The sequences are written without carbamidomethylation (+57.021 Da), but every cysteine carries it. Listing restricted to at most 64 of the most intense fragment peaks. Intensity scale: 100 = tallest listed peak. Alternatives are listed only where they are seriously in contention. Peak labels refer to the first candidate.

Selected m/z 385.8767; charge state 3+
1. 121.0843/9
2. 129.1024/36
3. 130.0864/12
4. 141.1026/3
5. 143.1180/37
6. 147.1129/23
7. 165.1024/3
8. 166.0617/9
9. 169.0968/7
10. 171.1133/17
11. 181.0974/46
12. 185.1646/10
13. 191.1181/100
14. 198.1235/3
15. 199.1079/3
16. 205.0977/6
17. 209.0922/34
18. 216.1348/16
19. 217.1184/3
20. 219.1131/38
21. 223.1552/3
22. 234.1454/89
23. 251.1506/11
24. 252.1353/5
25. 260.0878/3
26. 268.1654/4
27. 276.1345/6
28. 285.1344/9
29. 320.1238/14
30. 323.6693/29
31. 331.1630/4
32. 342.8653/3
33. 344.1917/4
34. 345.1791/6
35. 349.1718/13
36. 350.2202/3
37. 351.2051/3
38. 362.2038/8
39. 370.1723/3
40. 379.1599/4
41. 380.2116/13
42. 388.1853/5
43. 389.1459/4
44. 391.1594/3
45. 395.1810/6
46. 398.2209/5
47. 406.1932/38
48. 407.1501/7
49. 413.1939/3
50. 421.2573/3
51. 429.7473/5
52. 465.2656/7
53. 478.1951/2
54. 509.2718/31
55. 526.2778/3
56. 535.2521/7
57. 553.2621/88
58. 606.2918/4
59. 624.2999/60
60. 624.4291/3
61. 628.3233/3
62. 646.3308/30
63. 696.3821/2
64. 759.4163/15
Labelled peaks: 147.1129 is y1, 234.1454 is y2, 362.2038 is y3, 509.2718 is y4, 646.3308 is y5, 323.6693 is y5(2+), 759.4163 is y6, 380.2116 is y6(2+), 429.7473 is y7(2+), 465.2656 is y8(2+), 342.8653 is y9(3+), 129.1024 is y1-18, 130.0864 is y1-17, 216.1348 is y2-18, 217.1184 is y2-17, 344.1917 is y3-18, 345.1791 is y3-17, 628.3233 is y5-18, 209.0922 is b2-18, 199.1079 is a2, 268.1654 is internal-PAV, 350.2202 is internal-VIH, 398.2209 is internal-IHF, 413.1939 is internal-HFQ, 421.2573 is internal-AVIH, 526.2778 is internal-IHFQ
ID: EPAVIHFQSK
Probability: 99%
Modifications: none | Formula: C53H82N14O15 | Calculated monoisotopic mass: 1154.6084 Da | Mass error: -0.1 ppm | Explained intensity: 40% | Precursor neutral mass: 1154.608 Da | Order not fixed by the main ion series: none

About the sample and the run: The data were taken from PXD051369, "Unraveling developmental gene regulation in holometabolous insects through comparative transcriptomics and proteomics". Source organism: Bombyx mori. Recorded for this sample: material: whole animal; time: egg, freshly laid (white); stage: egg. Proteolytic enzyme: trypsin. Instrument: Orbitrap Exploris 480 (fragmentation by HCD).